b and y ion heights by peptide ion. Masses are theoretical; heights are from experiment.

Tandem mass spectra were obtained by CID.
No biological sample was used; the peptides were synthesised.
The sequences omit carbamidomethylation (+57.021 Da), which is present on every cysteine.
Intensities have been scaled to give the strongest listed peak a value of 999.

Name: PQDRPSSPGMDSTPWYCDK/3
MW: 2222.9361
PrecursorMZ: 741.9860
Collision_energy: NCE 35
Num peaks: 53
211.59 10 y3²⁺
226.12 33 b2
249.13 27 b4²⁺
262.14 48 y2
293.12 16 y4²⁺
341.15 50 b3
341.17 50 b6²⁺
384.69 49 b7²⁺
386.16 27 y5²⁺
422.17 103 y3
433.21 70 b8²⁺
434.69 218 y6²⁺
461.72 40 b9²⁺
485.21 94 y7²⁺
497.25 86 b4
527.24 118 b10²⁺
528.73 77 y8²⁺
584.76 182 b11²⁺
585.23 319 y4
586.24 132 y9²⁺
594.30 99 b5
628.27 315 b12²⁺
651.76 210 y10²⁺
678.80 422 b13²⁺
680.27 167 y11²⁺
681.33 180 b6
727.32 704 b14²⁺
728.80 418 y12²⁺
768.36 147 b7
771.31 184 y5
772.31 144 y13²⁺
815.83 32 y14²⁺
820.36 139 b15²⁺
864.36 187 y15²⁺
865.42 112 b8
868.37 999 y6
901.89 95 b16²⁺
922.44 130 b9
942.41 160 y16²⁺
969.41 262 y7
981.91 158 b17²⁺
999.92 165 y17²⁺
1039.42 149 b18²⁺
1053.48 92 b10
1056.45 183 y8
1063.95 163 y18²⁺
1168.51 54 b11
1171.47 79 y9
1255.54 32 b12
1356.58 67 b13
1359.53 5 y11
1456.59 4 y12
1543.62 2 y13

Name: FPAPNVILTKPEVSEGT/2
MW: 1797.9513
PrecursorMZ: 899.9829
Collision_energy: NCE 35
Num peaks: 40
306.13 6 y3
316.17 139 b3
393.16 48 y4
413.22 75 b4
474.24 40 y9²⁺
492.23 63 y5
527.26 62 b5
530.78 6 y10²⁺
541.32 46 b10²⁺
587.32 9 y11²⁺
621.27 40 y6
626.33 317 b6
654.37 56 b12²⁺
703.91 84 b13²⁺
718.33 869 y7
739.41 548 b7
742.40 307 y14²⁺
747.42 76 b14²⁺
777.92 116 y15²⁺
811.94 415 b15²⁺
826.45 228 y16²⁺
840.45 326 b16²⁺
846.42 541 y8
852.50 449 b8
947.47 660 y9
953.55 263 b9
1060.55 999 y10
1081.64 758 b10
1173.64 883 y11
1178.69 57 b11
1272.70 133 y12
1307.74 178 b12
1386.75 80 y13
1406.80 258 b13
1483.80 724 y14
1493.84 45 b14
1554.84 219 y15
1622.88 8 b15
1651.89 4 y16
1679.90 1 b16

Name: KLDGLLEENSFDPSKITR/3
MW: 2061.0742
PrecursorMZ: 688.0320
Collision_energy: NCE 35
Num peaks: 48
195.13 3 y3²⁺
242.19 25 b2
259.18 19 y4²⁺
264.16 3 b5²⁺
276.17 36 y2
302.69 11 y5²⁺
351.22 471 y6²⁺
357.21 64 b3
385.23 15 b7²⁺
389.25 102 y3
408.73 54 y7²⁺
414.23 13 b4
482.27 88 y8²⁺
517.35 83 y4
525.78 52 y9²⁺
527.32 97 b5
550.29 61 b10²⁺
582.80 146 y10²⁺
604.38 145 y5
640.40 103 b6
647.33 150 y11²⁺
681.33 17 b12²⁺
701.43 685 y6
711.85 138 y12²⁺
768.39 312 y13²⁺
769.45 144 b7
773.38 48 b14²⁺
816.46 256 y7
824.93 64 y14²⁺
837.42 40 b15²⁺
853.44 639 y15²⁺
893.96 63 b16²⁺
898.49 99 b8
910.95 929 y16²⁺
944.49 51 b17²⁺
963.53 108 y8
967.50 999 y17²⁺
1012.53 49 b9
1050.56 54 y9
1099.56 55 b10
1164.60 40 y10
1246.63 30 b11
1293.64 20 y11
1361.66 140 b12
1422.69 14 y12
1535.77 6 y13
1545.74 7 b14
1648.85 1 y14

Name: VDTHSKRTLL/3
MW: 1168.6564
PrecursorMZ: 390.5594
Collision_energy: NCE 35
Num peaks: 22
132.10 7 y1
215.10 57 b2
227.11 1 b4²⁺
245.19 1 y2
315.72 4 y5²⁺
316.15 4 b3
334.67 3 b6²⁺
346.23 2 y3
359.23 26 y6²⁺
412.72 10 b7²⁺
427.76 34 y7²⁺
453.21 6 b4
463.25 1 b8²⁺
478.29 370 y8²⁺
502.33 5 y4
519.79 48 b9²⁺
535.80 999 y9²⁺
540.24 2 b5
630.43 2 y5
668.34 1 b6
717.46 5 y6
824.44 1 b7

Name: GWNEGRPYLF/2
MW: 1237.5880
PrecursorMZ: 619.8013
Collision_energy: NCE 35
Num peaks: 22
244.11 60 b2
279.17 42 y2
348.20 4 y5²⁺
358.15 21 b3
399.19 7 b7²⁺
441.23 30 y7²⁺
442.23 13 y3
480.72 136 b8²⁺
487.19 76 b4
498.25 76 y8²⁺
537.26 999 b9²⁺
539.29 196 y4
544.22 9 b5
591.29 225 y9²⁺
695.39 16 y5
700.32 202 b6
752.41 126 y6
797.37 17 b7
881.45 45 y7
960.43 100 b8
995.49 81 y8
1073.52 173 b9

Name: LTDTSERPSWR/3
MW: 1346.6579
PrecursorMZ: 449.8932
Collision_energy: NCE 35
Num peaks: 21
175.12 2 y1
215.14 72 b2
273.15 2 y4²⁺
330.17 8 b3
351.20 8 y5²⁺
361.20 1 y2
402.20 7 b7²⁺
415.72 22 y6²⁺
431.21 14 b4
448.23 1 y3
459.23 35 y7²⁺
494.24 1 b9²⁺
509.76 94 y8²⁺
518.25 3 b5
545.28 9 y4
567.27 999 y9²⁺
587.28 4 b10²⁺
617.79 220 y10²⁺
647.29 1 b6
701.38 1 y5
803.39 1 b7

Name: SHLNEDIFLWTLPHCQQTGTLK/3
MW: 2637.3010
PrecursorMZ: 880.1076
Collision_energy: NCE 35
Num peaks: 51
260.16 12 y5²⁺
260.20 12 y2
291.14 14 b5²⁺
324.19 21 y6²⁺
338.18 80 b3
361.24 17 y3
388.22 27 y7²⁺
405.19 26 b7²⁺
418.27 49 y4
452.23 83 b4
468.23 33 y8²⁺
519.31 50 y5
535.27 53 b9²⁺
536.76 85 y9²⁺
581.27 101 b5
585.29 477 y10²⁺
628.31 65 b10²⁺
641.83 215 y11²⁺
647.37 115 y6
678.83 96 b11²⁺
692.36 153 y12²⁺
696.29 174 b6
735.37 69 b12²⁺
775.43 235 y7
785.40 248 y13²⁺
809.38 172 b7
841.94 130 y14²⁺
852.43 724 b14²⁺
915.47 236 y15²⁺
932.45 53 b15²⁺
935.46 148 y8
956.45 127 b8
972.01 156 y16²⁺
996.48 81 b16²⁺
1029.53 252 y17²⁺
1060.50 122 b17²⁺
1069.53 254 b9
1072.52 121 y9
1094.05 238 y18²⁺
1139.54 60 b19²⁺
1151.07 999 y19²⁺
1169.57 853 y10
1207.61 480 y20²⁺
1246.60 59 b21²⁺
1255.61 100 b10
1282.66 98 y11
1356.66 54 b11
1383.70 122 y12
1469.74 78 b12
1569.78 24 y13
1829.94 4 y15

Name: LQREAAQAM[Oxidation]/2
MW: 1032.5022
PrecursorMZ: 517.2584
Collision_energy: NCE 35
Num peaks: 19
166.05 356 y1
237.09 576 y2
242.15 58 b2
264.15 14 b4²⁺
299.67 7 b5²⁺
365.15 320 y3
398.25 172 b3
399.22 18 b7²⁺
434.74 278 b8²⁺
436.19 269 y4
460.72 312 y8²⁺
507.22 406 y5
527.29 79 b4
598.33 393 b5
636.27 138 y6
669.37 373 b6
792.37 236 y7
797.43 999 b7
868.46 658 b8

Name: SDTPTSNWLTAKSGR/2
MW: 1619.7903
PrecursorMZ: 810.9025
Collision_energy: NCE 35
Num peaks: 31
232.14 8 y2
304.11 7 b3
319.17 89 y3
401.17 15 b4
447.27 80 y4
502.21 19 b5
518.30 115 y5
560.30 38 y10²⁺
589.25 22 b6
610.82 30 y11²⁺
619.35 207 y6
659.35 686 y12²⁺
695.34 41 b13²⁺
703.29 40 b7
709.87 999 y13²⁺
723.85 18 b14²⁺
732.44 173 y7
767.39 93 y14²⁺
889.37 22 b8
918.52 125 y8
1002.45 45 b9
1032.56 90 y9
1103.50 28 b10
1119.59 92 y10
1174.54 17 b11
1220.64 36 y11
1302.63 8 b12
1317.69 78 y12
1389.66 15 b13
1418.74 9 y13
1446.69 16 b14